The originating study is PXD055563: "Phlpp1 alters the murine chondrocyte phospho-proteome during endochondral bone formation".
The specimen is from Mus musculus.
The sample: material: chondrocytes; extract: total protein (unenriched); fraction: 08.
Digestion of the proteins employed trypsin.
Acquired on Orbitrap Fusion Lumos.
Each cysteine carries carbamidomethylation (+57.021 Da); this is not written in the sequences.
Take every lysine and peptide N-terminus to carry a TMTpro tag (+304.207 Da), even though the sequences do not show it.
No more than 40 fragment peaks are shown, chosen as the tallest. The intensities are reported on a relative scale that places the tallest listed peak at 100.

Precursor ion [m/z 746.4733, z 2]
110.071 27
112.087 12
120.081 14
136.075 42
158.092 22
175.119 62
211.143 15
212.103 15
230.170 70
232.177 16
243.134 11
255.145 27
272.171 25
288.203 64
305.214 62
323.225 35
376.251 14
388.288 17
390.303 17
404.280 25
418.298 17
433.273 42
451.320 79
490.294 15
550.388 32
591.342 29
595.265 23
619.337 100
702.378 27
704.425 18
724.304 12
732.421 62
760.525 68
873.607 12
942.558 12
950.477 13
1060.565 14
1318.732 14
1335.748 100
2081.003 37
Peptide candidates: {"QGELPLVK": 0.99}
Modifications: only the fixed ones; Precursor mass error: +0.2 ppm; Intensity explained: 40%; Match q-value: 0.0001; Protein: Cleavage and polyadenylation specificity factor subunit 1 (Cpsf1, Q9EPU4); Protein positions: 838-845; Species: Mus musculus; Measured neutral mass: 1490.932 Da; Residues whose order the peaks leave open: P5-L6
Identified fragments:
| m/z | ion |
|---|---|
| 619.337 | b3 |
| 451.320 | y1 |
| 760.525 | y4 |
| 732.421 | b4 |
| 305.214 | whole tag |
| 433.273 | b1 |
| 550.388 | y2 |
| 591.342 | a3 |
| 704.425 | a4 |
| 490.294 | b2 |
| 873.607 | y5 |
| 942.558 | b6 |